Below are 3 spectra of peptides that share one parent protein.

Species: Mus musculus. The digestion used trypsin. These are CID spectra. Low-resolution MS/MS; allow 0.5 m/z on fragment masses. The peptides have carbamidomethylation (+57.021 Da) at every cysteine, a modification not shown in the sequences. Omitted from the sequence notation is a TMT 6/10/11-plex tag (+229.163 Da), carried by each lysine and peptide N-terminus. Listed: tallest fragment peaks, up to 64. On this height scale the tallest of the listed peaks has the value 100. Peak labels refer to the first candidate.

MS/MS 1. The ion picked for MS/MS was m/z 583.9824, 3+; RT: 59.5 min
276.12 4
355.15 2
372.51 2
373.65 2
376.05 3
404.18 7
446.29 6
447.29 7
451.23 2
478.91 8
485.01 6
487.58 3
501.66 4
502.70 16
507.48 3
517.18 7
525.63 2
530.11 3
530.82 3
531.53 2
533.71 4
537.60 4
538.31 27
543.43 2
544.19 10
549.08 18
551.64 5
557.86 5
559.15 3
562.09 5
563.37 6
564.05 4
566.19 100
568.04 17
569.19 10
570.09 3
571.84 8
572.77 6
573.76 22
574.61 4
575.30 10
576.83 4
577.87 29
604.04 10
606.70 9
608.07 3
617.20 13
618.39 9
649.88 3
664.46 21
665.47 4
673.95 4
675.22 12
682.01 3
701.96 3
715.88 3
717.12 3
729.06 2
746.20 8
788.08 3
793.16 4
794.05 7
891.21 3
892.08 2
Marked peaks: 276.12 y2 +TR; 404.18 y3 +Q; 517.18 y4 +L; 604.04 y5 +S; 675.22 y6 +A; 746.20 y7 +A; 568.04 y10++ +QFL; 891.21 b5; 502.70 b6++ +L; 538.31 b7++ +A; 573.76 b8++ +A; 617.20 b9++ +S; 577.87 prec-H2O+++
Best hit: EQEQFLAASLQTR [very strong]

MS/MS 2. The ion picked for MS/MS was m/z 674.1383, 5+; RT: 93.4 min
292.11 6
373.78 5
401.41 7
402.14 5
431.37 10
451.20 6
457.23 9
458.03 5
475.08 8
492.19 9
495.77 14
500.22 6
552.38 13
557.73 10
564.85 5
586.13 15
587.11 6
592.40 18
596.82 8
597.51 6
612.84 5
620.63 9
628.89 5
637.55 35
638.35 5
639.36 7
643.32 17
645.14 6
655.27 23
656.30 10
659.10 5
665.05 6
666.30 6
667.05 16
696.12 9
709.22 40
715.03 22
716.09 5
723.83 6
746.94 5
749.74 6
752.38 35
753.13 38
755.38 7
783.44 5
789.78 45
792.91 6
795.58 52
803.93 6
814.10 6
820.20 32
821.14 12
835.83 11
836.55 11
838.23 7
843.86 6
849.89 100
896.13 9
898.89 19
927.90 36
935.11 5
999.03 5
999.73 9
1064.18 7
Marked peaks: 373.78 y4++; 431.37 y5++ +D; 495.77 y6++ +E; 552.38 y7++ +L; 896.13 y12++; 715.03 y15+++ +QSH; 753.13 y16+++ +L; 795.58 y17+++ +Q; 849.89 y18+++ +Y; 898.89 y19+++ +F; 927.90 y20+++ +S; 586.13 b3 +DLQ; 820.20 b5 +SF; 935.11 b13++; 999.73 b14++ +E; 1064.18 b15++ +E; 655.27 b4-H2O; 587.11 b3 isotope; 656.30 b4-H2O isotope; 821.14 b5 isotope
Best hit: DLQSFYQLQSHYEEEHLEDRDVK [very strong]

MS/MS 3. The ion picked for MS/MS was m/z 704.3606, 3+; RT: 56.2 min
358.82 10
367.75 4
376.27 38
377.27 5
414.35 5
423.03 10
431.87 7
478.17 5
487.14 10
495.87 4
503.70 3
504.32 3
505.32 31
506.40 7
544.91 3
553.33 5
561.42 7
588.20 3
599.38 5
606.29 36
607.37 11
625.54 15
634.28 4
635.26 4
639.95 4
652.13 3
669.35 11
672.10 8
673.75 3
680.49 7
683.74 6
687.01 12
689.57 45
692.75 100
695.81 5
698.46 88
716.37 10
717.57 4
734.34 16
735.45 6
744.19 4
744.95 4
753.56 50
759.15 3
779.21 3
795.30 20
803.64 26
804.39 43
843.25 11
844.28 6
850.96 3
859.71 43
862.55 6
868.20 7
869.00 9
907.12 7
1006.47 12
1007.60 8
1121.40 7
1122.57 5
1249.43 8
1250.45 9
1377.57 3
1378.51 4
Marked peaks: 376.27 y1 +K; 505.32 y2 +E; 606.29 y3 +T; 734.34 y4 +Q; 367.75 y4++; 862.55 y5 +Q; 431.87 y5++; 495.87 y6++ +Q; 553.33 y7++ +D; 599.38 b3 +QLQ; 843.25 b5 +DE; 1006.47 b6 +Y; 503.70 b6++; 1121.40 b7 +D; 561.42 b7++; 1249.43 b8 +Q; 625.54 b8++; 1377.57 b9 +Q; 689.57 b9++; 753.56 b10++ +Q; 803.64 b11++ +T; 716.37 y4-H2O; 795.30 b11-H2O++ or b11-NH3++; 698.46 prec-H2O+++; 377.27 y1 isotope; 506.40 y2 isotope; 607.37 y3 isotope; 735.45 y4 isotope; 844.28 b5 isotope; 1007.60 b6 isotope; 1122.57 b7 isotope
Best hit: QLQDEYDQQQTEK [very strong]

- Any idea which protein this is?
  Rabenosyn-5 (Rbsn, Q80Y56).

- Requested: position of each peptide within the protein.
  DLQSFYQLQSHYEEEHLEDRDVK (22-44), QLQDEYDQQQTEK (490-502), EQEQFLAASLQTR (532-544).

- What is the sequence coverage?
  That is 49 of 783 residues, so 6%.